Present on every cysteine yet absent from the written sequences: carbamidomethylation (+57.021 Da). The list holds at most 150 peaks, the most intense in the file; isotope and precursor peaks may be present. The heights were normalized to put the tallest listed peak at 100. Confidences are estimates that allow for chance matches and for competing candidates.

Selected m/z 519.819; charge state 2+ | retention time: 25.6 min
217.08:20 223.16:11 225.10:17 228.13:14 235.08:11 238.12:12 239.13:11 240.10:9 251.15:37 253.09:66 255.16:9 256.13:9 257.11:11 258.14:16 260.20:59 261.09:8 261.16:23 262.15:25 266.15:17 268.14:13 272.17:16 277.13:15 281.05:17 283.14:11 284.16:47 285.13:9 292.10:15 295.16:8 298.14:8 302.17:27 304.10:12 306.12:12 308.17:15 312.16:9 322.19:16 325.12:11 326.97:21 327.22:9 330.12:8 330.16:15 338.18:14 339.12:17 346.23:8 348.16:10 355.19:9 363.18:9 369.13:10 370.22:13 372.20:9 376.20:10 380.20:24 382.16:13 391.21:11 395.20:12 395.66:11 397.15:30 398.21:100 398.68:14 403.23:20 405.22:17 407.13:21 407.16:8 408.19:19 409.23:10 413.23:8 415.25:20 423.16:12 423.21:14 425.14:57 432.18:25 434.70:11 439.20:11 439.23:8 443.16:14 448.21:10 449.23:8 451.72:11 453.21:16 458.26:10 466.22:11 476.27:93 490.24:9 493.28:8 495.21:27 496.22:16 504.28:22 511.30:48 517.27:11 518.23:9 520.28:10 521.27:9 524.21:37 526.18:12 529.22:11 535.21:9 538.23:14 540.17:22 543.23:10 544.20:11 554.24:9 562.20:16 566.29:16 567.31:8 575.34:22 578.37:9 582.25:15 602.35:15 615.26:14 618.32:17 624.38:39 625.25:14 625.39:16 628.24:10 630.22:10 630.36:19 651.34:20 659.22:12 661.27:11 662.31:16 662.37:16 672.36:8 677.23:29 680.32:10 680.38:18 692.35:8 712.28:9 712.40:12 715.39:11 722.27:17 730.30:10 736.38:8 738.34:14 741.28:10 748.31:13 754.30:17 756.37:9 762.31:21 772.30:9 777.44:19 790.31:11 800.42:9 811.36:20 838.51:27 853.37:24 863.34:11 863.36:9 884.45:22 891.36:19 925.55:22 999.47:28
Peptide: ISTLLLHGGK (near certain, 99%)
PTMs: none
Formula: C47H83N13O13
Calculated mass: 1037.6233 Da
Explained intensity: 16%
Bond coverage: 7 of 9
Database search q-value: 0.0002
Neutral mass: 1037.623 Da
Labelled peaks: 261.16 y3, 398.21 y4, 511.30 y5, 624.38 y6, 838.51 y8, 925.55 y9, 302.17 b3, 415.25 b4, 380.20 y4-H2O, 284.16 b3-H2O, 625.39 y6 iso1

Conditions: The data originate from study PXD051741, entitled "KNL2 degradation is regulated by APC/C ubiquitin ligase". Sample origin: Arabidopsis thaliana. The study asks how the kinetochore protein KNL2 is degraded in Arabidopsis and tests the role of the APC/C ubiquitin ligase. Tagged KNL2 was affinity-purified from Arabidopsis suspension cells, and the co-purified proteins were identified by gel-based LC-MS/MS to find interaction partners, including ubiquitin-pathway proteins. Sample conditions: extract: IgG bead affinity purification, in-gel tryptic digest. The proteins underwent trypsin digestion. Acquisition was done on maXis.